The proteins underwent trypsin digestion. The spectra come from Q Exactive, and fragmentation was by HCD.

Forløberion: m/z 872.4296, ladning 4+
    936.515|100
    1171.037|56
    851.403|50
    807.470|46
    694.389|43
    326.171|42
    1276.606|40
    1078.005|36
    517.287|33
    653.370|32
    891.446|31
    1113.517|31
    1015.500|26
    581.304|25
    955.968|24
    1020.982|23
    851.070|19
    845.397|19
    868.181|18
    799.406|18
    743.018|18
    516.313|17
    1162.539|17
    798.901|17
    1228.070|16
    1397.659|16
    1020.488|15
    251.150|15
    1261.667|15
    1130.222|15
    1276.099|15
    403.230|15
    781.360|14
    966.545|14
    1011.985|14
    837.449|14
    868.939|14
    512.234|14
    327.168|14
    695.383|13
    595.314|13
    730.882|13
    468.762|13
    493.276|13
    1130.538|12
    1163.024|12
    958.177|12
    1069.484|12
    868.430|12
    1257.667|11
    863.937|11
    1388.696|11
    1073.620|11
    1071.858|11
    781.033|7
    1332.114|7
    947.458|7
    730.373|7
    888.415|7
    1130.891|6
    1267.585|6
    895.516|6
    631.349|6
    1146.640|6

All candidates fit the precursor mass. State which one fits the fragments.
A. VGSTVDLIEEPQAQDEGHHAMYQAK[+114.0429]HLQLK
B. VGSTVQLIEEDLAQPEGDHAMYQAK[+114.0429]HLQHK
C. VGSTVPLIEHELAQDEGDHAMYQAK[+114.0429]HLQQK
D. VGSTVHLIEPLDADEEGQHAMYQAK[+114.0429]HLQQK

Option D: VGSTVHLIEPLDADEEGQHAMYQAK[+114.0429]HLQQK. The b and y ions that match come to 0 for A, 0 for B, 10 for C and 27 for D.

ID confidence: confident
Peak annotations: int(HL) = 251.150; int(PLD) = 326.171; b(4)-H2O = 327.168; y(3) = 403.230; b(9)++ = 468.762; int(HLIE) = 493.276; int(PLDAD) = 512.234; y(4) = 516.313; b(10)++ = 517.287; b(6) = 581.304; b(12)++ = 631.349; y(5) = 653.370; b(7) = 694.389; y(11)++ = 730.373; y(19)+++ = 781.033; y(12)++ = 798.901; y(12)++ M+1 = 799.406; b(8) = 807.470; y(21)+++ = 851.070; y(21)+++ M+1 = 851.403; p-NH3++++ = 868.181; p-NH3++++ M+1 = 868.430; y(14)++ = 891.446; y(6) = 895.516; b(9) = 936.515; y(15)-NH3++ = 947.458; y(15)++ = 955.968; y(7) = 966.545; y(16)-NH3++ = 1011.985; y(16)++ = 1020.488; y(16)++ M+1 = 1020.982; y(17)-NH3++ = 1069.484; y(17)++ = 1078.005; y(18)++ = 1113.517; b(11) = 1146.640; y(19)++ = 1171.037; y(9) = 1257.667; b(12) = 1261.667; y(21)-NH3++ = 1267.585; y(21)++ = 1276.099; y(21)++ M+1 = 1276.606; y(22)-NH3++ = 1332.114; y(10) = 1388.696